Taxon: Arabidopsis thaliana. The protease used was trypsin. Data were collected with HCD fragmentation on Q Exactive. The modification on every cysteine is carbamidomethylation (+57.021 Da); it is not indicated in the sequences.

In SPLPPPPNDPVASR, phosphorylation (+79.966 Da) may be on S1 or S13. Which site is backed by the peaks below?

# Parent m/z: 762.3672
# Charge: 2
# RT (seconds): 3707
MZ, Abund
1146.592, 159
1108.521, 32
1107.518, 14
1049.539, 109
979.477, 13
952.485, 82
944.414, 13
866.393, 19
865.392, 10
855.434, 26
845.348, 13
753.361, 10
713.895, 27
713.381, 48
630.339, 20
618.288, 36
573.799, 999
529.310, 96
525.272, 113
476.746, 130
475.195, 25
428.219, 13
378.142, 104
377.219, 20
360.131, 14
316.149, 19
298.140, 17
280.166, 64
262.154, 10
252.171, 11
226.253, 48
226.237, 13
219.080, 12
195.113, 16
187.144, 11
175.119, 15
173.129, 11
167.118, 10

S1 is the modified position, so the peptide reads S(ph)PLPPPPNDPVASR. y(9)^2 at 476.746, y(11)^2 at 573.799 and y(11) at 1146.592 can be explained by S1 but not by S13.

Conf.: 0.99
Fragment ions:
y(1) 175.119
y(2) 262.154
y(5) 529.310
y(8) 855.434
y(8)^2 428.219
y(9) 952.485
y(9)^2 476.746
y(10) 1049.539
y(10)^2 525.272
y(11) 1146.592
y(11)^2 573.799
y(12)^2 630.339
b(3) 378.142
b(4) 475.195
b(3)-98 280.166
b(3)-18 360.131
b(4)-98 377.219
prec-98^2 713.381
prec-18^2 753.361
internal-PP-28 167.118
internal-PP 195.113
internal-PPPPND 618.288